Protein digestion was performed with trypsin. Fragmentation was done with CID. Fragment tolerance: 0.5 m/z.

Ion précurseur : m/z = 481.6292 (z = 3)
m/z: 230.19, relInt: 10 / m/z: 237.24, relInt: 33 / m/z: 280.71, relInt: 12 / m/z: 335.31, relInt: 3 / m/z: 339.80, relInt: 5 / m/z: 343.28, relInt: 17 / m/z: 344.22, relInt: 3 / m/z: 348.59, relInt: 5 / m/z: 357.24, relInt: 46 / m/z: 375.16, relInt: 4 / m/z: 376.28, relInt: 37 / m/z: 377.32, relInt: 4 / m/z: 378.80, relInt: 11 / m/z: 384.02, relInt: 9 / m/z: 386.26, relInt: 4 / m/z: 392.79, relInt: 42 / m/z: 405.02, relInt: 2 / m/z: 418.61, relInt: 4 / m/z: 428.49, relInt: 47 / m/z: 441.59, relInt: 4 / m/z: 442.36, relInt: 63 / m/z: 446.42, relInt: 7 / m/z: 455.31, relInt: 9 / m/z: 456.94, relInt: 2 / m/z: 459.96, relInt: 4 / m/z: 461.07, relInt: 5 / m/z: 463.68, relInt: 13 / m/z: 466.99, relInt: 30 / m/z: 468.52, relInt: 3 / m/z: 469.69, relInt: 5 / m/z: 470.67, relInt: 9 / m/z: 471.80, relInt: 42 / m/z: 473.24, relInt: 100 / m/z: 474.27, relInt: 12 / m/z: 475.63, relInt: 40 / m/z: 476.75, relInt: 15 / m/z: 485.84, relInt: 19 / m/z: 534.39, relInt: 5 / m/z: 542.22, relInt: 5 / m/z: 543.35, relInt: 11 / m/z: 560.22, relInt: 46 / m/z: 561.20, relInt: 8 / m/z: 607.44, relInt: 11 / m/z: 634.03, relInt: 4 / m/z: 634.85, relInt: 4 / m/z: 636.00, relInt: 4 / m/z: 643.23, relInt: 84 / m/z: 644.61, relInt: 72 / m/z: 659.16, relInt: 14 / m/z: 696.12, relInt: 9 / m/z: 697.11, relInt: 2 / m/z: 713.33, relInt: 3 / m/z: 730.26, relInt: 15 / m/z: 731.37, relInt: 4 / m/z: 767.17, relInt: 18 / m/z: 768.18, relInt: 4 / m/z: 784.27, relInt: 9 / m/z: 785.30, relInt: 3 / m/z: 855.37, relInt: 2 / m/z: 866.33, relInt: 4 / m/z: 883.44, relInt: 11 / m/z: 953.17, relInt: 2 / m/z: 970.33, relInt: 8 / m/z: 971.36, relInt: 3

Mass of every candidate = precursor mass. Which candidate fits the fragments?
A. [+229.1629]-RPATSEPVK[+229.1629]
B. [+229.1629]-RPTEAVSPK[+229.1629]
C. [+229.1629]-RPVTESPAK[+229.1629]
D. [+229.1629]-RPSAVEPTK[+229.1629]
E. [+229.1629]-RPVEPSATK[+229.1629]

B ([+229.1629]-RPTEAVSPK[+229.1629]). A count of matched b and y ions gives 4 for A, 17 for B, 3 for C, 3 for D and 4 for E.

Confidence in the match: near certain
Annotated peaks: 376.28 = y1+ | 473.24 = y2+ | 237.24 = y2++ | 560.22 = y3+ | 280.71 = y3++ | 659.16 = y4+ | 730.26 = y5+ | 386.26 = b1+ | 713.33 = b4+ | 357.24 = b4++ | 784.27 = b5+ | 392.79 = b5++ | 883.44 = b6+ | 442.36 = b6++ | 970.33 = b7+ | 485.84 = b7++ | 534.39 = b8++ | 542.22 = y3-H2O+ | 543.35 = y3-NH3+ | 384.02 = b5-H2O++ or b5-NH3++ | 455.31 = a2+ or y2-H2O+ | 475.63 = p-H2O+++ | 377.32 = y1+ iso1 | 474.27 = y2+ iso1 | 561.20 = y3+ iso1 | 731.37 = y5+ iso1 | 785.30 = b5+ iso1 | 971.36 = b7+ iso1